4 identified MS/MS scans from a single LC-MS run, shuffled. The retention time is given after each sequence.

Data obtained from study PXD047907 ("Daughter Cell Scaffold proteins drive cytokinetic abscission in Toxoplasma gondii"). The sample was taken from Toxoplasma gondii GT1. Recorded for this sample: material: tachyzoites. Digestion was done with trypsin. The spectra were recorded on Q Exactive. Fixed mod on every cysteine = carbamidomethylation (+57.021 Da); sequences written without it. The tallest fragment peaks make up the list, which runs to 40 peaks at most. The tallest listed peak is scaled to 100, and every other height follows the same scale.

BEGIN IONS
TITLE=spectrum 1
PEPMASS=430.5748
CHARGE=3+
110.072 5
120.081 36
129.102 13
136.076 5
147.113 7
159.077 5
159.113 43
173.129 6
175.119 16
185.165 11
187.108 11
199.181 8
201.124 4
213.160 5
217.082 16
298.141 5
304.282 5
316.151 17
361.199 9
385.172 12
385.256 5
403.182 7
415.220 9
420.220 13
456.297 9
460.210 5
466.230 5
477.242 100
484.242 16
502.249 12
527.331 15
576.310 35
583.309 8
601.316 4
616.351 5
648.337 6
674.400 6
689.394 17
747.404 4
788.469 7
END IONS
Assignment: SVSEVVLVGGSTR
Confidence: near certain, 98%
Marked peaks: 159.113 (a2), 175.119 (y1), 185.165 (internal VL-28), 187.108 (b2), 213.160 (internal VL), 217.082 (internal SE), 298.141 (internal VSE-18), 316.151 (internal VSE), 385.172 (b4-18), 403.182 (b4), 415.220 (internal VSEV), 420.220 (y4), 460.210 (y5-17), 477.242 (y5), 484.242 (b5-18), 502.249 (b5), 576.310 (y6), 583.309 (b6-18), 601.316 (b6), 689.394 (y7), 788.469 (y8)
tR = 31.0 min

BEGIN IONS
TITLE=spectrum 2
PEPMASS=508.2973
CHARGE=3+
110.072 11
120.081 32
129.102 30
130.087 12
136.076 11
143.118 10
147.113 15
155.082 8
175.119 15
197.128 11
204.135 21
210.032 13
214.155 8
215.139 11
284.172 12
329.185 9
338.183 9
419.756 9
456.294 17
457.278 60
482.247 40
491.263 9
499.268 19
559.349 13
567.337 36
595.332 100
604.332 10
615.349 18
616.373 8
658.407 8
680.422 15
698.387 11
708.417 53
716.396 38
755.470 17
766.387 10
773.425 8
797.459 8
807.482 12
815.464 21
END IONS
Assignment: NRPNILVTGTPGVGK
Confidence: near certain, 99%
Marked peaks: 129.102 (y1-18), 130.087 (y1-17), 147.113 (y1), 155.082 (internal PG), 204.135 (y2), 457.278 (y5), 482.247 (b4), 567.337 (a5), 595.332 (b5), 615.349 (y7), 680.422 (a6), 698.387 (y8-18), 708.417 (b6), 716.396 (y8), 797.459 (y9-18), 807.482 (b7), 815.464 (y9)
tR = 26.5 min

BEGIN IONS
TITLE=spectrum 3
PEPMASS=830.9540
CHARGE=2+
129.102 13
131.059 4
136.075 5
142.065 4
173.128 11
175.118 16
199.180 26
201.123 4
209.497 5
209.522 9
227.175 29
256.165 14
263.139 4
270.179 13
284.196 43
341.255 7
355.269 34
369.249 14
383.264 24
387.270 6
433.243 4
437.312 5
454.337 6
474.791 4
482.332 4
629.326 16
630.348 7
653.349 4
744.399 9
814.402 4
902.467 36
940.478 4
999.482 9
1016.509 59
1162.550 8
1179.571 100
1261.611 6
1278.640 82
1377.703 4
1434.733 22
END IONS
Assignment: LLGVVYNASNNELVR
Confidence: near certain, 99%
Marked peaks: 136.075 (Imm-Y), 175.118 (y1), 199.180 (a2), 227.175 (b2), 256.165 (internal GVV), 263.139 (internal VY), 270.179 (internal LGV), 284.196 (b3), 355.269 (a4), 369.249 (internal LGVV), 383.264 (b4), 387.270 (y3), 454.337 (a5), 482.332 (b5), 744.399 (y6), 814.402 (y7-17), 902.467 (y8), 999.482 (y9-17), 1016.509 (y9), 1162.550 (y10-17), 1179.571 (y10), 1261.611 (y11-17), 1278.640 (y11), 1377.703 (y12), 1434.733 (y13)
tR = 40.6 min

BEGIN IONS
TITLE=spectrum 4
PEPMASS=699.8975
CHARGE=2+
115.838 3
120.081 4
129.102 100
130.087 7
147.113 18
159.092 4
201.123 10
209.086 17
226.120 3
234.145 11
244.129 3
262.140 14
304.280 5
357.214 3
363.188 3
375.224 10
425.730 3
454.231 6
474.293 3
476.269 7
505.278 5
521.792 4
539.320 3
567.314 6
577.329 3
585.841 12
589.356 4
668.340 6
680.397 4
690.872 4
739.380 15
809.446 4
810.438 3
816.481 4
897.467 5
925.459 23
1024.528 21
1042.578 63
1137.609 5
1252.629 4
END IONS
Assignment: DLKPENLLLESK
Confidence: near certain, 99%
Marked peaks: 129.102 (y1-18), 130.087 (y1-17), 147.113 (y1), 201.123 (a2), 234.145 (y2), 357.214 (b3), 363.188 (y3), 454.231 (internal PENL), 476.269 (y4), 521.792 (y9^2), 567.314 (internal PENLL), 577.329 (y10-17^2), 585.841 (y10^2), 589.356 (y5), 680.397 (internal PENLLL), 810.438 (b7), 816.481 (y7), 1042.578 (y9)
tR = 36.8 min